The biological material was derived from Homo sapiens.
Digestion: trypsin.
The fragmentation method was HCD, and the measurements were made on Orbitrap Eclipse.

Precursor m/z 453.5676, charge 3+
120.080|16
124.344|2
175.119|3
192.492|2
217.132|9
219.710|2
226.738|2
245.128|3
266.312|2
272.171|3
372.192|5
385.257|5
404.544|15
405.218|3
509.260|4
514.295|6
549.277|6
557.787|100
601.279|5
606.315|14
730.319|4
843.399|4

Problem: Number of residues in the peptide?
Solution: A total of 11 residues.

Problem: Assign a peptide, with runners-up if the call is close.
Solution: FPPMTRDELPR (secure)

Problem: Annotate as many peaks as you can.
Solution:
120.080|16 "immonium F"
124.344|2 "?"
175.119|3 "y1"
192.492|2 "?"
217.132|9 "a2"
219.710|2 "?"
226.738|2 "?"
245.128|3 "b2"
266.312|2 "?"
272.171|3 "y2"
372.192|5 "y9+++"
385.257|5 "y3"
404.544|15 "y10+++"
405.218|3 "?"
509.260|4 "y8++"
514.295|6 "y4"
549.277|6 "y9-NH3++"
557.787|100 "y9++"
601.279|5 "internal PMTRD"
606.315|14 "y10++"
730.319|4 "internal PMTRDE"
843.399|4 "?"